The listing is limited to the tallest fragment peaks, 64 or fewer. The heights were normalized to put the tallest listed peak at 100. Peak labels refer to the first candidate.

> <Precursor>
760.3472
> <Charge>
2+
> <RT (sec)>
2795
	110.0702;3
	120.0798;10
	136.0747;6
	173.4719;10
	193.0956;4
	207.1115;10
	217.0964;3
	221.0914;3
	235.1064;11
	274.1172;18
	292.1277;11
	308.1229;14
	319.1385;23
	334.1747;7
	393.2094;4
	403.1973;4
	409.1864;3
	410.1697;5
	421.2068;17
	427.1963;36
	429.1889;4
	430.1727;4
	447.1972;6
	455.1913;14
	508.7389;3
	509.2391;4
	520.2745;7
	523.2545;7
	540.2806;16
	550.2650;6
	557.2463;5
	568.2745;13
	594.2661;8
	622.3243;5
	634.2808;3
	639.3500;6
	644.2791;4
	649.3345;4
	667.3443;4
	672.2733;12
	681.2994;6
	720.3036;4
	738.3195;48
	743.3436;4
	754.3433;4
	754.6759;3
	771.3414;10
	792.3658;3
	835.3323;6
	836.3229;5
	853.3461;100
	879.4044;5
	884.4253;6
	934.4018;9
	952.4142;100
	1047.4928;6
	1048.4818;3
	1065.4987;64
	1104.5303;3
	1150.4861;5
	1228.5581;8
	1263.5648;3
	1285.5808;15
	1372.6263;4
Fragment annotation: y2 +HY (319.1385), y3 +Q (447.1972), y4 +F (594.2661), y5 +S (681.2994), y6 +G (738.3195), y7 +D (853.3461), y8 +V (952.4142), y9 +L (1065.4987), y10 +Y (1228.5581), y11 +G (1285.5808), b2 +FS (235.1064), b3 +G (292.1277), b4 +Y (455.1913), b5 +L (568.2745), b6 +V (667.3443), y3-H2O (429.1889), y3-NH3 (430.1727), y6-H2O (720.3036), y7-H2O (835.3323), y7-NH3 (836.3229), y8-H2O (934.4018), y9-H2O (1047.4928), b2-H2O (217.0964), b3-H2O (274.1172), b5-H2O (550.2650), b6-H2O (649.3345), a2 (207.1115), a4 (427.1963), a5 (540.2806), a6 (639.3500), internal-GY-CO (193.0956), internal-GY (221.0914), internal-SGY (308.1229), internal-GYL (334.1747), internal-SGYL (421.2068), immonium H (110.0702), immonium F (120.0798), immonium Y (136.0747)
Interpretation: FSGYLVDGSFQHY (very high)
Calculated monoisotopic mass: 1518.6779 Da; Precursor error: +1.3 ppm; Matched intensity: 83%; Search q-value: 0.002; Taxon: Schizosaccharomyces japonicus; Specificity: one end was not made by the enzyme

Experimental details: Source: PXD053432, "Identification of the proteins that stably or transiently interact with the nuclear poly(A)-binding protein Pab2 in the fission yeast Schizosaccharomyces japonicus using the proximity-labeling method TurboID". The sample is from Schizosaccharomyces japonicus. Cells lysed in RIPA buffer; biotinylated proteins captured on streptavidin beads, trypsin-digested, desalted on SOLAµ plates; label-free nanoLC-MS/MS (Easy-nLC 1200, 60-min C18 gradient) on Orbitrap Fusion; MaxQuant search. Sample details: material: vegetative cells; genotype: Pab2-TurboID fusion; treatment: bait: Pab2-TurboID proximity labeling; extract: streptavidin enrichment of biotinylated proteins. Protease: trypsin. The peptide ions were fragmented by HCD; the mass spectrometer was Orbitrap Fusion.